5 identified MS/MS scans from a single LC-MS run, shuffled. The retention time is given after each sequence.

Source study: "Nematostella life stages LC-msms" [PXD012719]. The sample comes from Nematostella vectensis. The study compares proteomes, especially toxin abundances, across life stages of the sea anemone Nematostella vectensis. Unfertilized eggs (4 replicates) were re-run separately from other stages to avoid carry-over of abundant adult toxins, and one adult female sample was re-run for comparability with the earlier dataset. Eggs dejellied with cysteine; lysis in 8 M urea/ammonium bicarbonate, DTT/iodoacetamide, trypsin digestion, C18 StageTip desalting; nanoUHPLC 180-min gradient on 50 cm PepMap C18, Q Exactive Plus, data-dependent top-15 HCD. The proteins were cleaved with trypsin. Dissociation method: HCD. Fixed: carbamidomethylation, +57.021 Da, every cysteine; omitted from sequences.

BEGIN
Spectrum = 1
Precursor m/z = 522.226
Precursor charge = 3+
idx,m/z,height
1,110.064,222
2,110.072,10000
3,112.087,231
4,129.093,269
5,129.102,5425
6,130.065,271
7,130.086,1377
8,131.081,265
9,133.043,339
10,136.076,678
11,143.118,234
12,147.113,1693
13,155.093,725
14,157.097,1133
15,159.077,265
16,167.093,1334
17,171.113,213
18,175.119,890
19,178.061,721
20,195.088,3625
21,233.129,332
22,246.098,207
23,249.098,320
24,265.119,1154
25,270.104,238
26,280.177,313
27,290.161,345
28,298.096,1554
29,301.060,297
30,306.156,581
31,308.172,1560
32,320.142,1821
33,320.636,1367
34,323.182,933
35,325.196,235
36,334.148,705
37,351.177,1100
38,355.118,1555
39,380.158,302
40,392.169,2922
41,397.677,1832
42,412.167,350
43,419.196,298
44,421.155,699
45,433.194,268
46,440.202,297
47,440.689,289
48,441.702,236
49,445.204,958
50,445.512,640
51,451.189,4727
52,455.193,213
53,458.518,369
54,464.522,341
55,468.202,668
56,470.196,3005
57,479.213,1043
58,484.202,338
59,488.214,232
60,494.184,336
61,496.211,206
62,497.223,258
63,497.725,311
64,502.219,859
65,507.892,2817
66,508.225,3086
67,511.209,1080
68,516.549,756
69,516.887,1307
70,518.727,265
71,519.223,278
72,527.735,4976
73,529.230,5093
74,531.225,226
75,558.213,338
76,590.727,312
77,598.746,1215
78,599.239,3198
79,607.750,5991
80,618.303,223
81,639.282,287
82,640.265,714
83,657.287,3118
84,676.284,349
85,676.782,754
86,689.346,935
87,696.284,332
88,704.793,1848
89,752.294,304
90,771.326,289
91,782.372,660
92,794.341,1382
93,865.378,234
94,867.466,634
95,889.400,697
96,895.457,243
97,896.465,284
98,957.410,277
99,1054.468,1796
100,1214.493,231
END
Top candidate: (carb)-LGHCPYHQHGCR
Est. probability: 0.85
Assigned peaks: 110.072 imm. H, 607.750 y9^2+, 129.102 a1, 529.230 y4, 527.735 y8^2+, 451.189 y10^3+, 195.088 int(GH), 599.239 y9-17^2+, 657.287 y5, 470.196 y11^3+, 392.169 y3, 704.793 y11^2+, 397.677 y6^2+, 1054.468 y8, 355.118 int(GHC), 298.096 int(HC), 794.341 y6, 320.636 y5-17^2+, 167.093 int(GH-28), 516.887 precursor-17^3+ isotope, 265.119 y4^2+, 157.097 b1, 351.177 b3, 511.209 b4, 479.213 y7^2+, 323.182 a3, 175.119 y1, 516.549 precursor-17^3+, 640.265 y5-17, 421.155 int(CPY), 136.076 imm. Y, 676.284 y10^2+, 133.043 imm. C(cam), 558.213 int(HCPY), 696.284 y11-17^2+, 771.326 b6, 519.223 y8-17^2+, 957.410 y7, 518.727 b8^2+, 270.104 int(HC-28), 112.087 imm. R-17, 1214.493 y9
Retention time: 45.5 min

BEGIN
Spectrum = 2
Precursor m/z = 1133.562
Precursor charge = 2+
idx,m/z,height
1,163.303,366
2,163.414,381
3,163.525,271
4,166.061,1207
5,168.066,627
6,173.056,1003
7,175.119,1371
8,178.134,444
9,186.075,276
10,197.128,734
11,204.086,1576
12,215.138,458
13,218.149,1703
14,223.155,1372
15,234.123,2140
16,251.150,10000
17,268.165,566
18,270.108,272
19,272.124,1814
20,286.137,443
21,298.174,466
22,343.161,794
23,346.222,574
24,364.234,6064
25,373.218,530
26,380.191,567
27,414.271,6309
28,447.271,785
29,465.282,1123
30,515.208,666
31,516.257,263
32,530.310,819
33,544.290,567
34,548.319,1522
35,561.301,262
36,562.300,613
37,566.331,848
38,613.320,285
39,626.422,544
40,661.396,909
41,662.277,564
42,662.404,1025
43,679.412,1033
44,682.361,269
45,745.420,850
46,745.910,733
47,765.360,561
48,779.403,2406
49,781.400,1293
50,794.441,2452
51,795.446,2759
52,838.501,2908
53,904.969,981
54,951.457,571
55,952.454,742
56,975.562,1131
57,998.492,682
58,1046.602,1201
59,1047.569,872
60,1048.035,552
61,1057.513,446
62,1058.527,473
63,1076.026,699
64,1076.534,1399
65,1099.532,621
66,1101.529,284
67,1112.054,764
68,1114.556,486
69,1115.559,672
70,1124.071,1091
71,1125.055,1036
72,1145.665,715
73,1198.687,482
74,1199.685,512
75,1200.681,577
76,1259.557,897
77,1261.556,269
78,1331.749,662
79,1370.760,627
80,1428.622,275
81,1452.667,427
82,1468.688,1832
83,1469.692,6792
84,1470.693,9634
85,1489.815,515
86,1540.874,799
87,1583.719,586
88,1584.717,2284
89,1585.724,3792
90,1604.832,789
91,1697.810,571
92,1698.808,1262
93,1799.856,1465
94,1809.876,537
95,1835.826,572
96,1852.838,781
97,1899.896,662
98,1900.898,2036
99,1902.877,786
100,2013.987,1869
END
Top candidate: (carb)-EVADGFDGTWVAHPDLVPVAK
Est. probability: 0.90
Assigned peaks: 414.271 y4, 838.501 y8, 272.124 b2, 218.149 y2, 1046.602 y10, 975.562 y9, 1125.055 precursor-17^2+, 173.056 b1, 904.969 y17^2+, 745.420 y14^2+, 343.161 b3, 1604.832 y15, 1852.838 b17, 1145.665 y11, 515.208 b5, 1331.749 y12, 268.165 int(PVA), 662.277 b6, 626.422 y6, 1489.815 y14, 286.137 int(VAD), 1428.622 b13
Retention time: 119.5 min

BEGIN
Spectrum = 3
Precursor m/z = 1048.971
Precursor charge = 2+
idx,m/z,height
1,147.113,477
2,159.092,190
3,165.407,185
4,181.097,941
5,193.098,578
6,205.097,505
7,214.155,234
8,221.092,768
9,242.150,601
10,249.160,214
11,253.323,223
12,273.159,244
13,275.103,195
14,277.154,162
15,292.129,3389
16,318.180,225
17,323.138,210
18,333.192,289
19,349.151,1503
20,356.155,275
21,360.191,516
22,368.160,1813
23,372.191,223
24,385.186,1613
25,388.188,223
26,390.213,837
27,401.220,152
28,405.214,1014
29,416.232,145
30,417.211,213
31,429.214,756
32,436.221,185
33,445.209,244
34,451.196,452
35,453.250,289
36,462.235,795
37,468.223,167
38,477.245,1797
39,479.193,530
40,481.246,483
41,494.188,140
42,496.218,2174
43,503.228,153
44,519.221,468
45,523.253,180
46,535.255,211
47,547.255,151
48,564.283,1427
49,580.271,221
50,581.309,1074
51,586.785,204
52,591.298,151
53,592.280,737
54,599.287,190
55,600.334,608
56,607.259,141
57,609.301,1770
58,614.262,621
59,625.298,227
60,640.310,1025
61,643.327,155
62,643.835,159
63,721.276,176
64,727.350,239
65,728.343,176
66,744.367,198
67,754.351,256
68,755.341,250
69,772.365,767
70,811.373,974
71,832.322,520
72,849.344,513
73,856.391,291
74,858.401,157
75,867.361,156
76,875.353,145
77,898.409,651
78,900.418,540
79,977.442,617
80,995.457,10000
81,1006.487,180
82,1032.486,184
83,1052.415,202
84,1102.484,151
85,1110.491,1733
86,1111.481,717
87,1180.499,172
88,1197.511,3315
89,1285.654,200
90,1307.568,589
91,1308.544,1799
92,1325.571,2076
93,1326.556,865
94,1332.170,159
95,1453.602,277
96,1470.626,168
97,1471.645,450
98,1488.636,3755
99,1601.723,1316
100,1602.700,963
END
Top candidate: FGYQLYQSDPSGNYSGWK
Est. probability: 0.99
Assigned peaks: 995.457 y9, 1488.636 y13, 292.129 int(YQ), 1197.511 y11, 496.218 b4, 1325.571 y12, 368.160 b3, 1308.544 y12-17, 477.245 y4, 609.301 b5, 1110.491 y10, 349.151 int(GYQ), 1601.723 y14, 581.309 a5, 640.310 y5, 405.214 int(YQL), 811.373 y7, 1326.556 b12-17, 390.213 y3, 462.235 int(GYQL), 221.092 int(GY), 772.365 b6, 592.280 b5-17, 898.409 y8, 977.442 y9-18, 242.150 int(QL), 1307.568 y12-18, 193.098 int(GY-28), 900.418 b7, 479.193 b4-17, 205.097 b2, 147.113 y1, 519.221 int(PSGNY), 856.391 y15-18^2+, 333.192 y2, 356.155 int(PSGN), 754.351 y6, 755.341 b6-17, 214.155 int(QL-28), 249.160 int(LY-28), 744.367 a6, 159.092 imm. W, 1180.499 y11-17, 1470.626 y13-18, 468.223 a4, 277.154 int(LY), 1102.484 b9, 494.188 int(YQSD)
Retention time: 96.8 min

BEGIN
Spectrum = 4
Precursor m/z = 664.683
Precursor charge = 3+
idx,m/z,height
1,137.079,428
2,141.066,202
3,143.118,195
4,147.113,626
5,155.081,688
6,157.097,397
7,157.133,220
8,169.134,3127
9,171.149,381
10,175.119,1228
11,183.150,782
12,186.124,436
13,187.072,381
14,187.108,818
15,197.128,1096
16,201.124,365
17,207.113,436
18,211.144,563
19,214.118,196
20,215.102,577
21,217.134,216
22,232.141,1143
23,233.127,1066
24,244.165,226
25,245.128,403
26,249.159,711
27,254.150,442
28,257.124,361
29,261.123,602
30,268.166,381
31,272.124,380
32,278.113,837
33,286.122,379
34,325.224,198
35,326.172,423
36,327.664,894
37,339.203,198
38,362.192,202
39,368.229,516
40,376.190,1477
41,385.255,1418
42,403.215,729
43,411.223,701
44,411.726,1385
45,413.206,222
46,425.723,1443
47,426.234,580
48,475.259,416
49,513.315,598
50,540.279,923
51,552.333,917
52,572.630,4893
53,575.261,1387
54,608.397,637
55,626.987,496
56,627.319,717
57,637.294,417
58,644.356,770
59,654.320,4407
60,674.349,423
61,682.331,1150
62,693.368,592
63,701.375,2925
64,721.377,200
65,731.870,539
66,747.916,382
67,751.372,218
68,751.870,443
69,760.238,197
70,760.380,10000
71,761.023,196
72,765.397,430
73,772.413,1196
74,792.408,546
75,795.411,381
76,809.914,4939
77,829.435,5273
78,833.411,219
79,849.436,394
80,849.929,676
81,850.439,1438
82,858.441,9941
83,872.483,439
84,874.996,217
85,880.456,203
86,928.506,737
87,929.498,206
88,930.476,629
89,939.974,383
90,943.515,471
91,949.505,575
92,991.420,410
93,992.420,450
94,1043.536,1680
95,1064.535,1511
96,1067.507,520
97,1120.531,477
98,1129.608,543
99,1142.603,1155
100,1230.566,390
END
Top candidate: SPVQQNPVVDVGAGMQPLR
Est. probability: 0.95
Assigned peaks: 829.435 y8, 654.320 b6, 701.375 y6, 1043.536 y10, 1064.535 b10, 850.439 b8, 385.255 y3, 175.119 y1, 772.413 y7, 1142.603 y11, 540.279 b5, 644.356 y5, 928.506 y9, 411.223 int(PVVD), 513.315 y4, 949.505 b9, 368.229 y3-17, 637.294 b6-17, 157.097 a2, 272.124 int(DVG), 833.411 b8-17, 751.372 b7, 339.203 int(QPL)
Retention time: 90.2 min

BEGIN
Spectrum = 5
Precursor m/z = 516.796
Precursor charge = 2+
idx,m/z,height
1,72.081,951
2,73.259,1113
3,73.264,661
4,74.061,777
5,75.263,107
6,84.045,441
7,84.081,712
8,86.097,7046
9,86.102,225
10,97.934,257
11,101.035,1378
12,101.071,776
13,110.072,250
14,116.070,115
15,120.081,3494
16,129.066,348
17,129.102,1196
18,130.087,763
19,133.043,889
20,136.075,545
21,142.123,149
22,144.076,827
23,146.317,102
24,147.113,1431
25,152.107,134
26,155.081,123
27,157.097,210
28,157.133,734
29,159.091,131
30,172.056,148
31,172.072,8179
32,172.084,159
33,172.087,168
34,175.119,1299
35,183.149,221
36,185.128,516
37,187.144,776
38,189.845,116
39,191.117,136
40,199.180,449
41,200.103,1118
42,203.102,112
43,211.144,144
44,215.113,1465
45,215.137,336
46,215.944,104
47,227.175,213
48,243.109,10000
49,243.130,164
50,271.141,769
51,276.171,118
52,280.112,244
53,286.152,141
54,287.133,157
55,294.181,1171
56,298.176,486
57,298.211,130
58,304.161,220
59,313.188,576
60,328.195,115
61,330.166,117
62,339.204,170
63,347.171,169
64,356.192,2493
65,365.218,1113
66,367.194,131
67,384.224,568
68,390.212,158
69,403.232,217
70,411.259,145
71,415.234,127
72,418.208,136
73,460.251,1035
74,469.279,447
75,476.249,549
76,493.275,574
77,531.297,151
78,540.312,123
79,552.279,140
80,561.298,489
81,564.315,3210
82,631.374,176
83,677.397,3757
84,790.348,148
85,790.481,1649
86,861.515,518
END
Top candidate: (carb)-GAALLAQAFK
Est. probability: 0.90
Assigned peaks: 243.109 b3, 172.072 b2, 86.097 imm. L/I, 677.397 y6, 120.081 imm. F, 564.315 y5, 356.192 b4, 790.481 y7, 215.113 a3, 147.113 y1, 101.035 b1, 129.102 y1-18, 294.181 y2, 200.103 int(AQ), 365.218 y3, 144.076 a2, 101.071 imm. Q, 271.141 int(AQA), 130.087 y1-17, 157.133 int(AL-28), 84.081 imm. K-17, 313.188 int(LAQ), 493.275 y4, 384.224 int(LAQA), 476.249 y4-17, 861.515 y8, 185.128 int(AL), 199.180 int(LL-28), 469.279 b5, 84.045 imm. Q-17, 227.175 int(LL), 339.204 y6^2+, 347.171 int(QAF), 418.208 int(AQAF), 298.211 int(ALL), 540.312 b6, 276.171 y2-18, 328.195 a4
Retention time: 123.7 min